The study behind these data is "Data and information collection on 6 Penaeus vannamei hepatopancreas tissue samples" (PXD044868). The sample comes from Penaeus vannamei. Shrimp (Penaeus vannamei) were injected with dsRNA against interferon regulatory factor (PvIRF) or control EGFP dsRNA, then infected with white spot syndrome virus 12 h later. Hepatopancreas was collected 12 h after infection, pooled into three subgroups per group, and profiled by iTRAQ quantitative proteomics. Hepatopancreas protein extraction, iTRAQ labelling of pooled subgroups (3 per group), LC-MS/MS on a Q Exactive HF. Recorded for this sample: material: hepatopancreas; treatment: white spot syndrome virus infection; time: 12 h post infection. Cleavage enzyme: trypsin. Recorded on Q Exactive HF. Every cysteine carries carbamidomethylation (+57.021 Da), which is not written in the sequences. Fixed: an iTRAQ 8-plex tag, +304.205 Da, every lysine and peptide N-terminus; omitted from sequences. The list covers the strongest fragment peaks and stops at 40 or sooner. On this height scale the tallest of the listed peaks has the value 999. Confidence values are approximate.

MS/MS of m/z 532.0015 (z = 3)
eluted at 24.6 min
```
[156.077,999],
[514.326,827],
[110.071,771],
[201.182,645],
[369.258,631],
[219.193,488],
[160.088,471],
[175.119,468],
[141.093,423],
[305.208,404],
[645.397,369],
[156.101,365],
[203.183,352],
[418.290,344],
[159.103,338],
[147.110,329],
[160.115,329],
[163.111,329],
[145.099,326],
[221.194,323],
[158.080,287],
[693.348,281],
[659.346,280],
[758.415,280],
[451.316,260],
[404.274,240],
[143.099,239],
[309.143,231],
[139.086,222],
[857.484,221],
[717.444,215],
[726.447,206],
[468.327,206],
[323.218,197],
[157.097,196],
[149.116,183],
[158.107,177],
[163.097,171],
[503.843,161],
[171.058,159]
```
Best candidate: KVVAVGEGAR [secure, 99%]
Calculated monoisotopic mass: 1592.9823 Da
Precursor error: +0.2 ppm
Matched intensity: 16%
Cleavages seen: 5 of 9
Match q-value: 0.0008
Measured neutral mass: 1592.983 Da
Cleavage: one end was not made by the enzyme
Fragment assignments:
- 175.119: y1
- 369.258: b1^2
- 468.327: b3^2
- 503.843: b4^2
- 659.346: y7
- 758.415: y8
- 857.484: y9